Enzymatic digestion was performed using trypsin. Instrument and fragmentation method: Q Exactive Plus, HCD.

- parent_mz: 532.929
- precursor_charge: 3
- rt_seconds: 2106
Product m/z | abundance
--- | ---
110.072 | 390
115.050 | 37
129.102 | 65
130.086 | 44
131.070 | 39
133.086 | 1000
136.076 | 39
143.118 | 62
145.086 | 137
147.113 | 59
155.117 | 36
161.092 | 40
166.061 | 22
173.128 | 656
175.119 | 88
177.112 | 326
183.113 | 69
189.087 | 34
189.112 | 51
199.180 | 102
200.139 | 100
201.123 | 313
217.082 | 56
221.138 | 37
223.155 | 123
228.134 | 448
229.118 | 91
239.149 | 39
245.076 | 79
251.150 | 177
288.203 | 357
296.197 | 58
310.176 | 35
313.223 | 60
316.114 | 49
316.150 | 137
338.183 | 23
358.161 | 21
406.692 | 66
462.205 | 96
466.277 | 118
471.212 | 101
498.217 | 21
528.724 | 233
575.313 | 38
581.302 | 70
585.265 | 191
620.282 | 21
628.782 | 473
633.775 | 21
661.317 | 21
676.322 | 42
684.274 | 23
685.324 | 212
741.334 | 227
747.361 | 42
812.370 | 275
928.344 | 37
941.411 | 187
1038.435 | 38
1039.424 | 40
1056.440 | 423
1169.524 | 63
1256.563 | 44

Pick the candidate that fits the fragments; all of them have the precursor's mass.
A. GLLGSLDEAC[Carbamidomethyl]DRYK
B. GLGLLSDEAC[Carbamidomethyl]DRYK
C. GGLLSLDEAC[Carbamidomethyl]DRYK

Choice C (GGLLSLDEAC[Carbamidomethyl]DRYK). In terms of matched b and y ions, the counts are 15 for A, 15 for B and 18 for C.

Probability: 0.99
Peaks accounted for: [(115.050, "b2"), (129.102, "y1-H2O"), (130.086, "y1-NH3"), (136.076, "imm Y"), (147.113, "y1"), (173.128, "int(LS-CO)"), (183.113, "int(LS-H2O)"), (200.139, "a3"), (201.123, "int(LS)"), (217.082, "int(DE-CO)"), (228.134, "b3"), (229.118, "int(LD)"), (245.076, "int(DE)"), (310.176, "y2"), (316.114, "int(DEA)"), (316.150, "int(SLD)"), (358.161, "int(LDE)"), (406.692, "y6++"), (462.205, "y7-H2O++"), (466.277, "y3"), (471.212, "y7++"), (528.724, "y8++"), (581.302, "y4"), (585.265, "y9++"), (628.782, "y10++"), (676.322, "y11-H2O++"), (685.324, "y11++"), (741.334, "y5"), (812.370, "y6"), (941.411, "y7"), (1038.435, "y8-H2O"), (1039.424, "y8-NH3"), (1056.440, "y8"), (1169.524, "y9"), (1256.563, "y10")]